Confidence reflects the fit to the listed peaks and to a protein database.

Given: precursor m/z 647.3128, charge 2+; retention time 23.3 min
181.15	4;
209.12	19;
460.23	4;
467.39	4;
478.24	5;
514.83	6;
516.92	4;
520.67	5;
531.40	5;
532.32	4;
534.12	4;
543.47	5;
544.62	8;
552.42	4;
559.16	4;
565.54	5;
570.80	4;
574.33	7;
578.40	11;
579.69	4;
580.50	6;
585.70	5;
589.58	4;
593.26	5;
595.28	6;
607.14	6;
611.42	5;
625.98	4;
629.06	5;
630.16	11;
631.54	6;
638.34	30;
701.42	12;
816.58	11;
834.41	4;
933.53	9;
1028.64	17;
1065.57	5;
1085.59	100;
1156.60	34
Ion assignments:
| m/z | ion |
|---|---|
| 181.15 | a2 |
| 209.12 | b2 |
| 478.24 | b5 |
| 514.83 | y10^2 |
| 531.40 | y5 |
| 543.47 | y11^2 |
| 593.26 | b6 |
| 638.34 | parent-H2O^2 |
| 701.42 | y7 |
| 816.58 | y8 |
| 834.41 | b9 |
| 1028.64 | y10 |
| 1085.59 | y11 |
| 1156.60 | y12 |
Rank 1: HAGPDDAVAGVER
P(correct): 0.99
Molecular formula: C53H84N18O20; Monoisotopic mass: 1292.6109 Da; Error: +0.1 ppm; Matched intensity: 64%; Bond coverage: 7 of 12; Order not shown by the fragments: P4-D5, A7-V8, G10-R13

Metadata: The protease here was trypsin. Tandem mass spectra were obtained on Orbitrap Fusion Lumos. MS2 resolution: low (0.5 m/z tolerance).